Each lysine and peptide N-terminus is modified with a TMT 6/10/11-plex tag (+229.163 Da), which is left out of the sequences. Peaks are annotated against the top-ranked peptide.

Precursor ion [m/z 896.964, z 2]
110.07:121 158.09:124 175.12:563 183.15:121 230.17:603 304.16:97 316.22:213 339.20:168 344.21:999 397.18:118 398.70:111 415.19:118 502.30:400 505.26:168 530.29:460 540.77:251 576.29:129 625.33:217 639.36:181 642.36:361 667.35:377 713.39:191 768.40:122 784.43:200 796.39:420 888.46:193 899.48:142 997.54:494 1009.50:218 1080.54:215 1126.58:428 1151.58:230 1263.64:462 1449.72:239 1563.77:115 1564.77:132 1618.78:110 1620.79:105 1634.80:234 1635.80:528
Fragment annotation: 175.12 -> y1 +R, 304.16 -> y2 +E, 642.36 -> y5 +PIQ, 713.39 -> y6 +A, 784.43 -> y7 +A, 997.54 -> y9 +VN, 1126.58 -> y10 +E, 1263.64 -> y11 +H, 1449.72 -> y12 +W, 344.21 -> b1 +N, 530.29 -> b2 +W, 667.35 -> b3 +H, 796.39 -> b4 +E, 1009.50 -> b6 +VN, 505.26 -> b6^2+, 1080.54 -> b7 +A, 540.77 -> b7^2+, 1151.58 -> b8 +A, 576.29 -> b8^2+, 158.09 -> y1-17, 415.19 -> y3-17, 625.33 -> y5-17, 316.22 -> a1, 502.30 -> a2, 639.36 -> a3, 768.40 -> a4, 888.46 -> prec-17^2+, 339.20 -> internal PIQ, 110.07 -> immonium H, 230.17 -> whole tag
Sequence: NWHEVNAAPIQER [confident, 99%]
Intensity explained: 84% | Cleavages seen: 9 of 12 | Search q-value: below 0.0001 | Protein: Myomesin 2 (MYOM2, F7AS17) | Residues: 756-768 | Species: Equus caballus | Observed mass: 1791.913 Da | Residues the ladder does not order: V5-N6, P9-Q11

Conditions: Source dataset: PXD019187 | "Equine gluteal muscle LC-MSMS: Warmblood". Organism: Equus caballus. Enzymatic digestion was performed using trypsin. MS instrument: Q Exactive HF.